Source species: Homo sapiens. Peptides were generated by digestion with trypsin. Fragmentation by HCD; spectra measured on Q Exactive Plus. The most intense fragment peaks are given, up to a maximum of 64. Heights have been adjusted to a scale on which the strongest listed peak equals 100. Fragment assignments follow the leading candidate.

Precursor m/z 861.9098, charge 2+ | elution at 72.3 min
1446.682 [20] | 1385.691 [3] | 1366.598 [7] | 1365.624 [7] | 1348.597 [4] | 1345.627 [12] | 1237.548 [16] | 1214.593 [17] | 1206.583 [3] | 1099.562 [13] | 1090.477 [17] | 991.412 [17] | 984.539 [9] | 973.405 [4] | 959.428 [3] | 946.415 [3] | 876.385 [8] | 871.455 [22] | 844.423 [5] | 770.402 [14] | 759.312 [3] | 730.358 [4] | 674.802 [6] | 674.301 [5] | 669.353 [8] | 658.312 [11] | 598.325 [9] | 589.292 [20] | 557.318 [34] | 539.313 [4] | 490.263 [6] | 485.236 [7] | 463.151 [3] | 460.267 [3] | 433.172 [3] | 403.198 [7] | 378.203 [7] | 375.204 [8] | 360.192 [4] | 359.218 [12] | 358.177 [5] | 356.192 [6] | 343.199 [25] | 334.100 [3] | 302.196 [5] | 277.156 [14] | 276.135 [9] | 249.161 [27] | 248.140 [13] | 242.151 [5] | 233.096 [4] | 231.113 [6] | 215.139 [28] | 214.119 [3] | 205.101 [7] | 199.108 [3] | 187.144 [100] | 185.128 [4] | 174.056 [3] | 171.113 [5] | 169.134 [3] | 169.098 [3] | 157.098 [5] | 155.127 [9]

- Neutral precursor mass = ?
  It is 1721.805 Da, since (m/z − 1.00728) × 2 gives that value.

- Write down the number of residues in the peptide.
  It contains 15 residues.

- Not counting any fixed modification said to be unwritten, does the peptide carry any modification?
  Affirmative: a heavy SILAC label on R15.

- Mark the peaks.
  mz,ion
185.13,y_1+
356.19,y_3+
485.24,y_4+
598.33,y_5+
669.35,y_6+
770.40,y_7+
871.46,y_8+
984.54,y_9+
1099.56,y_10+
1214.59,y_11+
1345.63,y_12+
1446.68,y_13+
277.16,b_2+
378.20,b_3+
360.19,b_3-H2O+
249.16,a_2+
463.15,internal TMDD

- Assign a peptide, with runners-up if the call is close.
  YLTMDDLTTALEGNR(+10)
Match confidence: high

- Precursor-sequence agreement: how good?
  We calculate m/z 861.9158, so the error is -6.9 ppm.

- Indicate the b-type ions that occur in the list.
  b2 and b3.